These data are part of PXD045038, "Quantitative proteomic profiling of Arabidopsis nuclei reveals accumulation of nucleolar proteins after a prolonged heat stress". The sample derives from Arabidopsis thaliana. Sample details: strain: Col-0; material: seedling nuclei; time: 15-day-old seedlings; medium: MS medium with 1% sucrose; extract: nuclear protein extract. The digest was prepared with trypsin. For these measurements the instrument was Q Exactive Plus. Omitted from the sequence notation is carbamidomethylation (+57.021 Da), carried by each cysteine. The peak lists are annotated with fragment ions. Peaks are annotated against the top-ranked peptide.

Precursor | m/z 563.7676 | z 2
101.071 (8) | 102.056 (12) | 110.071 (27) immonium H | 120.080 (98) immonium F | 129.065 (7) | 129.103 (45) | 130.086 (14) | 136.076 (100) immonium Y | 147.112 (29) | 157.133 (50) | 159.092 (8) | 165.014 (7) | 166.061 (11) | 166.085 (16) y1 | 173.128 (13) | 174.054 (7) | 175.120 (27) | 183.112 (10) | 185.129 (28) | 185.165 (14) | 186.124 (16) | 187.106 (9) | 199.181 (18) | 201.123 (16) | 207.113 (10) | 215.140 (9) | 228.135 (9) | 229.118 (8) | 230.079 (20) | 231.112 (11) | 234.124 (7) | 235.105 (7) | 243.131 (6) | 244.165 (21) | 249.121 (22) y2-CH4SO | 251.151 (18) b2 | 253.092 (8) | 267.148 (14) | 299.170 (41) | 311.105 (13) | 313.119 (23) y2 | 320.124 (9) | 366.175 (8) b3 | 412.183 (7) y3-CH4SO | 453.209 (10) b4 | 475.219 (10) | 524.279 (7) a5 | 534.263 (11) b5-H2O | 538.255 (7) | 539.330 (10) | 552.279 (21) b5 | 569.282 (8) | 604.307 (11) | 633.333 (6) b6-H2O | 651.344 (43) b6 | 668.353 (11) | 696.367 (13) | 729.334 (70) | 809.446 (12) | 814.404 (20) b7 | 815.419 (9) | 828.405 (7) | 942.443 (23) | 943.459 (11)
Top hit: IHDSVVYM[Oxidation]F
P(correct): 0.99
Modified residues: oxidation on M8; Intensity explained: 37%; Neutral mass: 1125.521 Da